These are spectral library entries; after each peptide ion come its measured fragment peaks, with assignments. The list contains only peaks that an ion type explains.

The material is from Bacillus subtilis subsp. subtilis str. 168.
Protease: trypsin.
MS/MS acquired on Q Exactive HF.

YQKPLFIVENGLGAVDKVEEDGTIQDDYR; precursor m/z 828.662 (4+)
peak 136.076 999 "immonium Y"
peak 338.182 762 "y2"
peak 955.443 684 "y17(2+)"
peak 120.081 605 "immonium F"
peak 824.660 534 "precursor-NH3(4+) M+1"
peak 292.129 517 "b2"
peak 696.295 477 "y5"
peak 824.409 456 "precursor-NH3(4+)"
peak 890.511 405 "b7"
peak 215.139 360 "int(TI)"
peak 721.885 309 "b13-NH3(2+)"
peak 175.119 307 "y1"
peak 1040.493 268 "y19(2+)"
peak 446.262 252 "b7(2+) M+1"
peak 967.447 251 "y8"
peak 777.429 246 "b6"
peak 229.118 227 "int(VE)"
peak 445.760 223 "b7(2+)"
peak 358.212 210 "int(PLF)"
peak 559.816 205 "b9(2+)"
peak 891.415 199 "y15(2+)"
peak 495.295 196 "b8(2+)"
peak 201.123 195 "int(VE-CO)"
peak 171.113 193 "int(GL)"
peak 809.379 191 "y6"
peak 1340.561 190 "y11"
peak 568.237 187 "y4"
peak 187.144 171 "int(TI-CO)"
peak 453.209 165 "y3"
peak 244.129 154 "int(DK)"
peak 989.583 151 "b8"
peak 1153.522 150 "y21-NH3(2+)"
Confidence: confident